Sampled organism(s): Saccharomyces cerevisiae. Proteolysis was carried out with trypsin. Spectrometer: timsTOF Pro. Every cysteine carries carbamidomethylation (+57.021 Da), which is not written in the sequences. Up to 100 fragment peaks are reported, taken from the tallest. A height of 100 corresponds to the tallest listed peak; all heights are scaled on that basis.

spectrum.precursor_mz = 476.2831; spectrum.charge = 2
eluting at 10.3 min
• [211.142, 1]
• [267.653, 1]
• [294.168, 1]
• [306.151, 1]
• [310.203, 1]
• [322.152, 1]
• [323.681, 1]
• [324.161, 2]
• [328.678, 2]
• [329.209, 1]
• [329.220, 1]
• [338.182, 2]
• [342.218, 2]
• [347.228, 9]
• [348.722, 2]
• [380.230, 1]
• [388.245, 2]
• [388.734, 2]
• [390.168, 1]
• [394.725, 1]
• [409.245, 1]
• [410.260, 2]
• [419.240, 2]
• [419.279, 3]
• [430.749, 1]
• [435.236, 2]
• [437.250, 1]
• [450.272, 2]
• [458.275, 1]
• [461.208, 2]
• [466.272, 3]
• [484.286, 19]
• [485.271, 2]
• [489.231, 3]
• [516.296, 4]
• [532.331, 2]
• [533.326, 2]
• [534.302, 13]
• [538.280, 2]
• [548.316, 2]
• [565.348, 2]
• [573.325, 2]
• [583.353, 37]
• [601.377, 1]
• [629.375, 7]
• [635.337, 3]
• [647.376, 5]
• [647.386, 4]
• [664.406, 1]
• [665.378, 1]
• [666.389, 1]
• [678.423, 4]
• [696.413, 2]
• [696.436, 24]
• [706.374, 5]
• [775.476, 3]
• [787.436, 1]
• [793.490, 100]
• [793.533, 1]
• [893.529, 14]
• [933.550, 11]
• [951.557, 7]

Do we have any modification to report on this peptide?
No, none.

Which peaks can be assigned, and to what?
347.228: y3 | 484.286: y4 | 583.353: y5 | 696.436: y6 | 348.722: y6++ | 793.490: y7 | 329.220: y3-H2O | 466.272: y4-H2O | 565.348: y5-H2O | 678.423: y6-H2O | 775.476: y7-H2O | 388.245: y7-H2O++ | 388.734: y7-NH3++ | 450.272: b5-H2O | 294.168: b6-H2O++ | 787.436: b8-H2O | 951.557: parent | 211.142: internal-PL | 338.182: internal-HSL | 437.250: internal-LVHS | 534.302: internal-PLVHS | 647.386: internal-PLVHSL

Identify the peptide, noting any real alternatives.
GTPLVHSLK - high

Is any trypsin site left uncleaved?
Missed cleavages: none.

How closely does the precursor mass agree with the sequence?
By calculation the m/z is 476.2847, which means an error of -3.4 ppm.